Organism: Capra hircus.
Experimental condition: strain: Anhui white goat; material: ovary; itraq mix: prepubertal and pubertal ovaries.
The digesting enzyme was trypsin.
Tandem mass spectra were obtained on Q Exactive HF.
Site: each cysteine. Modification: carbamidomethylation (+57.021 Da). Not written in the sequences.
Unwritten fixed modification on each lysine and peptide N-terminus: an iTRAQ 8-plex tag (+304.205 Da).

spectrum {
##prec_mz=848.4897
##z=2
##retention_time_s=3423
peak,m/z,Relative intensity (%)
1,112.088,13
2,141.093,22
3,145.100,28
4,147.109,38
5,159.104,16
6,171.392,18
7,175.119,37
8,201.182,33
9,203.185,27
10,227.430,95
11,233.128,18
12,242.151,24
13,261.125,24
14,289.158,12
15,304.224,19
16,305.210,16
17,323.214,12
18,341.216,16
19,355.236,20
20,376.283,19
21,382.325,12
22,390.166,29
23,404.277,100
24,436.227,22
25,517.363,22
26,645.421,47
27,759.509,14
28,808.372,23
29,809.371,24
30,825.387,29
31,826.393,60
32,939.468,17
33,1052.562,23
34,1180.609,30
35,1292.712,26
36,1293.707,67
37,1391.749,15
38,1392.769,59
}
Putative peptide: VLQIIPYEFNR - 0.99
Chemical formula: C73[13C]7H126N19[15N]O20; Mass error: -0.8 ppm; Share of listed intensity explained: 33%; Cleavages seen: 7 of 10; From protein: Receptor-type tyrosine-protein phosphatase alpha (PTPRA, A0A452F1J7); Location: 575-585; Precursor neutral mass: 1694.965 Da; Order not fixed by the main ion series: P6-E8
Fragment matches: 112.09 = R-NH3 immonium | 175.12 = y1 | 289.16 = y2 | 305.21 = tag ion | 376.28 = a1 | 390.17 = int. PYE | 404.28 = b1 | 436.23 = y3 | 517.36 = b2 | 645.42 = b3 | 825.39 = y6 | 1292.71 = y10